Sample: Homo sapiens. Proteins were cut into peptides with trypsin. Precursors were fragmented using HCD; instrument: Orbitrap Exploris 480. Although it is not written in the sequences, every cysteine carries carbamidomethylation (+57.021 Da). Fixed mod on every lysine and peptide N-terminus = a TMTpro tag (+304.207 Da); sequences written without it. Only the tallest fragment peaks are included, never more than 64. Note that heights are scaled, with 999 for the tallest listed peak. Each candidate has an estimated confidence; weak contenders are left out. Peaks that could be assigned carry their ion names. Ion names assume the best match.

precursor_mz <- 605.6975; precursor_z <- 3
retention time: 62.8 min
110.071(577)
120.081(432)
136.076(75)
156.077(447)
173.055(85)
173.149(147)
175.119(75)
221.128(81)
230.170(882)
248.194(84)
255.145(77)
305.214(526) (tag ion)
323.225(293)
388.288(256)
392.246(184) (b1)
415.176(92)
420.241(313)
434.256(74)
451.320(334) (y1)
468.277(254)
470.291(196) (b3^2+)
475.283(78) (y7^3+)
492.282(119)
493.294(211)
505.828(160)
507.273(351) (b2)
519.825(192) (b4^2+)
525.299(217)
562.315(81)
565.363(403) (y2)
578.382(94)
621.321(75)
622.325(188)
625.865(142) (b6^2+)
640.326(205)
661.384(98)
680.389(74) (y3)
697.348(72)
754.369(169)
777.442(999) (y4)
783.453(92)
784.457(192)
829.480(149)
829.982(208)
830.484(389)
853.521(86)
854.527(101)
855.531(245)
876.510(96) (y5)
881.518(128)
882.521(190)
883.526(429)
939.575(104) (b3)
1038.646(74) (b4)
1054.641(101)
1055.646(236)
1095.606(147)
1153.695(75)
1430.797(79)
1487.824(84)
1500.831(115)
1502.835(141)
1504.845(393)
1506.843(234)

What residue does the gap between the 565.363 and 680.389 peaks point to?
A gap of 115.026 fits aspartate (D), residue mass 115.027.

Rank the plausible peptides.
  SDKVPDNK	99%